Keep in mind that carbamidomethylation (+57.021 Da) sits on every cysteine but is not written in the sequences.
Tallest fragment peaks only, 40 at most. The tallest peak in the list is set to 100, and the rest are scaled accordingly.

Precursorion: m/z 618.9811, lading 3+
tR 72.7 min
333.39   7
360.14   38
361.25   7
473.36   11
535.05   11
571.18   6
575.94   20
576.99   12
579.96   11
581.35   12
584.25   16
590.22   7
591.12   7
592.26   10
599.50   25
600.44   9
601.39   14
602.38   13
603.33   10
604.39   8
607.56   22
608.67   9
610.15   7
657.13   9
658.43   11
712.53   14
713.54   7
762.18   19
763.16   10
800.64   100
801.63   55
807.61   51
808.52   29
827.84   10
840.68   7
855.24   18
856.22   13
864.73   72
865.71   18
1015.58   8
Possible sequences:
  LKGTE[Methyl]DEVEKYSESVK (confidence 35%)
  LK[Methyl]GTEDEVEKYSESVK (confidence 25%)
  LKGTED[Methyl]EVEKYSESVK (confidence 25%)
Protein: Tropomyosin beta chain (TPM2, P07951); Location: 50-65; Measured neutral mass: 1853.921 Da
Annotation (top candidate):
y3 333.39
y9++ 535.05
y15+++ 581.35
y10-H2O++ 590.22
y10++ 599.50
y11++ 657.13
b6 658.43
y6 712.53
y6 M+1 713.54
b13++ 762.18
y14++ 807.61
y7 840.68
b15++ 855.24
b9 1015.58

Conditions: The sample is from Homo sapiens. Recorded for this sample: material: carotid atherosclerotic plaque tissue; clinical group: carotid atherosclerosis; method: SDS-PAGE in-gel tryptic digest, label-free LC-MS/MS; fraction: gel band 14. Cleavage enzyme: trypsin. Ions fragmented via CID. Fragment tolerance: 0.5 m/z.